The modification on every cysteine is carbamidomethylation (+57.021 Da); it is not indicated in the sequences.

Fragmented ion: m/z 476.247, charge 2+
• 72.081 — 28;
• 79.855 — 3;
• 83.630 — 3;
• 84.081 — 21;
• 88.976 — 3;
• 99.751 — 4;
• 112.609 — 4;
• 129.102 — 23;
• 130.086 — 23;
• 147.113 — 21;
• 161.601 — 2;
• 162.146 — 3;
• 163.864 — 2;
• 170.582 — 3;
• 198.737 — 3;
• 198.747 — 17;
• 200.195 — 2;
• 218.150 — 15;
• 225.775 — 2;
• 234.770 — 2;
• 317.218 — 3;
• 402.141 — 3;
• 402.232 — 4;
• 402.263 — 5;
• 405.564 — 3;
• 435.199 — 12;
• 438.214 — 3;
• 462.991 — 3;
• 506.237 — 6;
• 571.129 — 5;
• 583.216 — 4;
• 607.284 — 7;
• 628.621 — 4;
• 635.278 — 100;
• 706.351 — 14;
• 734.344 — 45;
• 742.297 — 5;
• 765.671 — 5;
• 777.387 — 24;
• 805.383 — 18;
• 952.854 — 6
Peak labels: 72.081 -> imm. V, 84.081 -> imm. K-NH3, 129.102 -> y1-H2O, 130.086 -> y1-NH3, 147.113 -> y1, 218.150 -> y2, 317.218 -> y3, 435.199 -> b3, 506.237 -> b4, 607.284 -> a5, 635.278 -> b5, 706.351 -> a6, 734.344 -> b6, 777.387 -> a7, 805.383 -> b7
Shortlist:
  RYDAEVAK | 0.99
Mods: none; Formula: C41H66N12O14; Calculated mass: 950.4821 Da; Explained intensity: 78%; Bonds covered: 5 of 7; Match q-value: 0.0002; Residues whose order the peaks leave open: R1-D3

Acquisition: The sample was prepared from Schistosoma mansoni. Sample conditions: material: esophageal fragment of adult worm; time: adult, 45 days after mouse infection. The digestion used trypsin. Mass spectrometer: Q Exactive HF.